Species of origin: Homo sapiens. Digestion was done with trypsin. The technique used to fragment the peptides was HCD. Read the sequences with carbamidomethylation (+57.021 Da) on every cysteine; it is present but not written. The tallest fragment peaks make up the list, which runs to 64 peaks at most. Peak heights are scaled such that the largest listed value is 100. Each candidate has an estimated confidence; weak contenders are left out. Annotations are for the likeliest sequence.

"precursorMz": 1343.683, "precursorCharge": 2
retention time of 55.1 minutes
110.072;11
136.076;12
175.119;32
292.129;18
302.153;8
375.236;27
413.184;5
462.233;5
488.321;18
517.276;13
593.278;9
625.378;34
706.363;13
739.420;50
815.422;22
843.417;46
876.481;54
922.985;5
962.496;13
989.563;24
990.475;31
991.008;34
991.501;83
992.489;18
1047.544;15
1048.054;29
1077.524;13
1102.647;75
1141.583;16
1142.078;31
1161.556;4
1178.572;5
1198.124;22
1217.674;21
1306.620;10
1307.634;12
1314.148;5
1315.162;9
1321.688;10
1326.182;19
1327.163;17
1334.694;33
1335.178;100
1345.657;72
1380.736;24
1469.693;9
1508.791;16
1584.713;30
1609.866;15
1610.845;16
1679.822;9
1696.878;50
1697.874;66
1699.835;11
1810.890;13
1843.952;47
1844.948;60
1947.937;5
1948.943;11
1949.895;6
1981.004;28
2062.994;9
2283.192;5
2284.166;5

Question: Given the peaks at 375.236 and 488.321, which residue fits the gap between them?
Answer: Difference 113.085, in line with leucine or isoleucine (L/I) (residue mass 113.084).

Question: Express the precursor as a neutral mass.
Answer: Multiplying (m/z − 1.00728) by 2 gives a neutral mass of 2685.351 Da.

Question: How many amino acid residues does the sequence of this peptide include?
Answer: Peptide length = 22 residues.

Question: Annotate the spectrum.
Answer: y(1)+ at 175.119; y(3)+ at 375.236; y(4)+ at 488.321; y(5)+ at 625.378; y(6)+ at 739.420; y(7)+ at 876.481; y(8)+ at 989.563; y(9)+ at 1102.647; y(10)+ at 1217.674; y(11)+ at 1380.736; y(12)+ at 1508.791; y(13)+ at 1609.866; y(14)+ at 1696.878; y(15)+ at 1843.952; y(16)+ at 1981.004; y(16)++ at 991.008; y(17)++ at 1047.544; y(19)++ at 1141.583; y(20)++ at 1198.124; b(2)+ at 292.129; b(4)+ at 462.233; b(5)+ at 593.278; b(6)+ at 706.363; b(7)+ at 843.417; b(8)+ at 990.475; b(9)+ at 1077.524; b(10)+ at 1178.572; b(11)+ at 1306.620; b(12)+ at 1469.693; b(13)+ at 1584.713; b(15)+ at 1810.890; b(16)+ at 1947.937; b(10)-NH3+ at 1161.556; a(7)+ at 815.422; a(8)+ at 962.496; precursor-H2O++ at 1334.694; precursor-NH3++ at 1335.178; int(LGM) at 302.153; imm H at 110.072; imm Y at 136.076; y(17)++ isotope at 1048.054; y(19)++ isotope at 1142.078; b(11)+ isotope at 1307.634; y(14)+ isotope at 1697.874; y(15)+ isotope at 1844.948; b(16)+ isotope at 1948.943

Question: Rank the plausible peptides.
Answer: YQLGMLHFSTQYDLLHNHLTVR (99%)

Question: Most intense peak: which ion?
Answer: The peak at m/z 1335.178 is precursor-NH3++: the whole peptide after loss of ammonia.